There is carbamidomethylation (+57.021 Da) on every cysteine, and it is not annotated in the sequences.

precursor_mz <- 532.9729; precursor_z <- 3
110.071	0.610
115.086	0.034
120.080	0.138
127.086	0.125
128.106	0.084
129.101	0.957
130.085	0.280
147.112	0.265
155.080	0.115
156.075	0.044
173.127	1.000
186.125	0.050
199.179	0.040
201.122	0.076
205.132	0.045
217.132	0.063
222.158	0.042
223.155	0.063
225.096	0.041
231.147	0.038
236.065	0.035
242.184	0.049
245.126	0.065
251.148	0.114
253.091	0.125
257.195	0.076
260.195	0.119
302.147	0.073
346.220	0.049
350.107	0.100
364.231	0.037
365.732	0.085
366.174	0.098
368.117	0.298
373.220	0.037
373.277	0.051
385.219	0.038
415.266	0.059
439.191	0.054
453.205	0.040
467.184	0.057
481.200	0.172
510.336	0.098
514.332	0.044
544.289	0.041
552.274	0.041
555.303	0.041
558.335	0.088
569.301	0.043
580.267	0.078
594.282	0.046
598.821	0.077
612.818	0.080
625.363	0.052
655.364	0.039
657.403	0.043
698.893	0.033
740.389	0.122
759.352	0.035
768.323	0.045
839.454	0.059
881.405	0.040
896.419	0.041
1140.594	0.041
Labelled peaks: Imm-H at 110.07 | Imm-F at 120.08 | internal GP-CO at 127.09 | y1-H2O at 129.10 | y1-NH3 at 130.09 | y1 at 147.11 | internal GP at 155.08 | a2 at 173.13 | b2 at 201.12 | internal PF-CO at 217.13 | internal HL-CO at 223.16 | internal DH-CO at 225.10 | y2-H2O at 242.18 | internal PF at 245.13 | internal HL at 251.15 | internal DH at 253.09 | internal KK at 257.20 | y2 at 260.20 | internal GPF at 302.15 | internal HLI at 364.23 | internal DHL at 366.17 | internal DDH at 368.12 | y3 at 373.28 | internal VDDH at 467.18 | internal DDHL at 481.20 | y4 at 510.34 | b5 at 514.33 | b10 2+ at 544.29 | b11 2+ at 612.82 | y5 at 625.36 | y12 2+ at 698.89 | y6 at 740.39 | y7 at 839.45 | y10 at 1140.59
Peptide: SLKKGPFVDDHLIK
Est. probability: 99%
Modifications: none
Elemental formula: C74H121N19O20
Intensity explained: 79%
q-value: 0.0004
Organism: Streptomyces coelicolor
Neutral mass: 1595.897 Da

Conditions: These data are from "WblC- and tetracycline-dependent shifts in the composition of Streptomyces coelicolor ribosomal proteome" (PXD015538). The sample was taken from Streptomyces coelicolor A3(2). The proteins had been digested by trypsin. Run on Q Exactive, fragmented with HCD.